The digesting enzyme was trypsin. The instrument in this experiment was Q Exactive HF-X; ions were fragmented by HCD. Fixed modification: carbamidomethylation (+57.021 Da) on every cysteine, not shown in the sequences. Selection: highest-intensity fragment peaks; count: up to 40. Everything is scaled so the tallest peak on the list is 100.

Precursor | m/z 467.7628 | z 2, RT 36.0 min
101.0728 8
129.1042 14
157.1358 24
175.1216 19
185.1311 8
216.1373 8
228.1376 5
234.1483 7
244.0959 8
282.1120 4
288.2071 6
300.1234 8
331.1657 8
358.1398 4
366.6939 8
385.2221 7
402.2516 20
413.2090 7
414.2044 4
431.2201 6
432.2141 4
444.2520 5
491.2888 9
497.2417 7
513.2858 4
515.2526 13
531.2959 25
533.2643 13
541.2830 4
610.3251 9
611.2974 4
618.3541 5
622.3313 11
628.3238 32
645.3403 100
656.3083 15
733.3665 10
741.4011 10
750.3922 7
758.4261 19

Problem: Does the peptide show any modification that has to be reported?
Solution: No, none to report.

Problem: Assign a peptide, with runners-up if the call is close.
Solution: ALQMGSISK
Conf.: 0.99

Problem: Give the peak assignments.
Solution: 101.07: imm. Q; 129.10: y1-H2O; 157.14: a2; 185.13: b2; 216.14: y2-H2O; 234.15: y2; 366.69: y7-H2O^2; 491.29: y5; 622.33: y6; 733.37: y7-NH3; 750.39: y7

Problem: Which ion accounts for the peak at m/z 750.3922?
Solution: What appears at m/z 750.3922 is y7, namely the last 7 residues (QMGSISK), charge 1+.

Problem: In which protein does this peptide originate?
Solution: LytR family transcriptional regulator (CNY62_07020, A0A1D2LB03, Brochothrix thermosphacta), residues 246 to 254; number of other genes with the same peptide: 1.

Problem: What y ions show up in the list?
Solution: y2, y5, y6 and y7.

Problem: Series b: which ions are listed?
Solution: b2.